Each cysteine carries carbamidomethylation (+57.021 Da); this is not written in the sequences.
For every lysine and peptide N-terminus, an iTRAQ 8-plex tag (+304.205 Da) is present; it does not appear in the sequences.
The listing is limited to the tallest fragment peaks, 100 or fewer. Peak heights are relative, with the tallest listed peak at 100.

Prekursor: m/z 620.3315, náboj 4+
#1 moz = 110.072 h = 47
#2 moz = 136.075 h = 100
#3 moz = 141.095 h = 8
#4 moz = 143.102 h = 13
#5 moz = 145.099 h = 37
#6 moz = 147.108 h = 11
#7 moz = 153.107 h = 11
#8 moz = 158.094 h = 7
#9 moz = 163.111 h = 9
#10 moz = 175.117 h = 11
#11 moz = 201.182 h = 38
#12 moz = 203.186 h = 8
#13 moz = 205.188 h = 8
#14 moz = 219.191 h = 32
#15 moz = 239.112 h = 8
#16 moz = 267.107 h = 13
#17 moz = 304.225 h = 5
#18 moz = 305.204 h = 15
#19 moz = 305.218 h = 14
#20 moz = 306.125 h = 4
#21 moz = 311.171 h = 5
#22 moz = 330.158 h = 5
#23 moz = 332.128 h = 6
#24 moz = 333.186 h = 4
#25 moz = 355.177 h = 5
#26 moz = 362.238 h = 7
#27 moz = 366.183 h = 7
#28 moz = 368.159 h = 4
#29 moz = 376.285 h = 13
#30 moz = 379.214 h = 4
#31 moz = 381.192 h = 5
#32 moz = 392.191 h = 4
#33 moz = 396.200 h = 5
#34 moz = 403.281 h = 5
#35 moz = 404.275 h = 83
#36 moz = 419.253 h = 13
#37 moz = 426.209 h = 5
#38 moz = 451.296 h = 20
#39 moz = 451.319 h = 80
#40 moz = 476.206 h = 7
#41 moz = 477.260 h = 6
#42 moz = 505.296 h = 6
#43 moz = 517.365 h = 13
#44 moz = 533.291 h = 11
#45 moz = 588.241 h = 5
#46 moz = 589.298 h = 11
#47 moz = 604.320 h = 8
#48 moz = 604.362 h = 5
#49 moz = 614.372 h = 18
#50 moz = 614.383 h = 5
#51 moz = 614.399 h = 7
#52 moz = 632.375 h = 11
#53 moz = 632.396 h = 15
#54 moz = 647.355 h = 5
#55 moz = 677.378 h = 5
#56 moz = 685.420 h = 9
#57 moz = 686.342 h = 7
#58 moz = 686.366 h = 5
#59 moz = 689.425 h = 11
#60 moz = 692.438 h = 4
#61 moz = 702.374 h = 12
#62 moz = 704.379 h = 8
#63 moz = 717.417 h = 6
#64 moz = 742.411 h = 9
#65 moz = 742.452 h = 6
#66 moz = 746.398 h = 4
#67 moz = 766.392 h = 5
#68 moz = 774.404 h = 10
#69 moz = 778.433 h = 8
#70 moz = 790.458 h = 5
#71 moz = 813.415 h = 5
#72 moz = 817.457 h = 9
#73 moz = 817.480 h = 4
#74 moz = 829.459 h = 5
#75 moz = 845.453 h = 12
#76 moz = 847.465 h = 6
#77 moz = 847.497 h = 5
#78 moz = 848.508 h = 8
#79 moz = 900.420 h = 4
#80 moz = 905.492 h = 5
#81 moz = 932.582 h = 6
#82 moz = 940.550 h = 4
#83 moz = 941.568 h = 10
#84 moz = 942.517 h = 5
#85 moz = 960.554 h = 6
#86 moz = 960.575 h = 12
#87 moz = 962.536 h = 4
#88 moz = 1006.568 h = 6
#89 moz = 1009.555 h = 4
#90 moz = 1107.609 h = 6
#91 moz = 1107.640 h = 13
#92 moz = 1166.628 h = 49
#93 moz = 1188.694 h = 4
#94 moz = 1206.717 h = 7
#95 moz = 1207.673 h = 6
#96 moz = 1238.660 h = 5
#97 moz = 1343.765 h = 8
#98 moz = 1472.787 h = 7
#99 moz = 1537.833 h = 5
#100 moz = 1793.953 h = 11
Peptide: VIDGTGLFVHETYGAYK, 99%
Chemical formula: C101[13C]14H176N26[15N]2O32; Theoretical neutral mass: 2477.3416 Da; Matched intensity: 42%; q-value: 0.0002; Measured neutral mass: 2477.297 Da; Residues the ladder does not order: none
Fragment matches: 110.07 [Imm-H]; 136.08 [Imm-Y]; 368.16 [int HET]; 376.29 [a1]; 404.28 [b1]; 451.32 [y1]; 517.37 [b2]; 614.38 [y2]; 632.40 [b3]; 685.42 [y3]; 686.37 [y9^2+]; 689.43 [b4]; 742.45 [y4]; 778.43 [b12-H2O^2+]; 790.46 [b5]; 829.46 [b6-H2O]; 847.50 [b6]; 905.49 [y5]; 960.58 [b7]; 1006.57 [y6]; 1107.64 [b8]; 1188.69 [b9-H2O]; 1206.72 [b9]; 1343.77 [b10]; 1472.79 [b11]; 1793.95 [b14]

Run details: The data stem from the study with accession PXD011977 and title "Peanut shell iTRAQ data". Sample: Arachis hypogaea. enzyme=trypsin. Which instrument? TripleTOF 5600.